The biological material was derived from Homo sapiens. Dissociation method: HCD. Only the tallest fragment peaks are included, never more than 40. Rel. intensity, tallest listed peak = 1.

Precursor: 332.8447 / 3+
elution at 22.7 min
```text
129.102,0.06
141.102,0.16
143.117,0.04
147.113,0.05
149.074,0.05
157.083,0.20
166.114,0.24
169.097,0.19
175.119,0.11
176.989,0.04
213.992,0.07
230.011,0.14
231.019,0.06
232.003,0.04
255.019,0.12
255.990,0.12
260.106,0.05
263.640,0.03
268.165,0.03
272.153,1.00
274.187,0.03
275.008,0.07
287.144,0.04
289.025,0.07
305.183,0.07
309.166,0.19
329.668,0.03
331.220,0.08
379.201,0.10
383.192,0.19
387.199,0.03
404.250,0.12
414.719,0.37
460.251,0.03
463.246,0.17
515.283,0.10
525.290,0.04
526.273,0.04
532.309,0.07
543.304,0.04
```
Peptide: APAVDPDRR
Certainty: 0.99
Calculated monoisotopic mass: 995.5148 Da
Error: -2.6 ppm
Source protein: Glypican-6 (GPC6, Q9Y625)
Organism: Homo sapiens
Fragment assignments:
272.153	y4^2+
414.719	y7^2+
166.114	y2^2+
383.192	PAVD internal
309.166	y8^3+
169.097	b2
463.246	y8^2+
141.102	a2
175.119	y1
379.201	y6^2+
331.220	y2
526.273	y4-NH3
543.304	y4
525.290	y4-H2O
263.640	y4-NH3^2+
268.165	PAV internal
329.668	y5^2+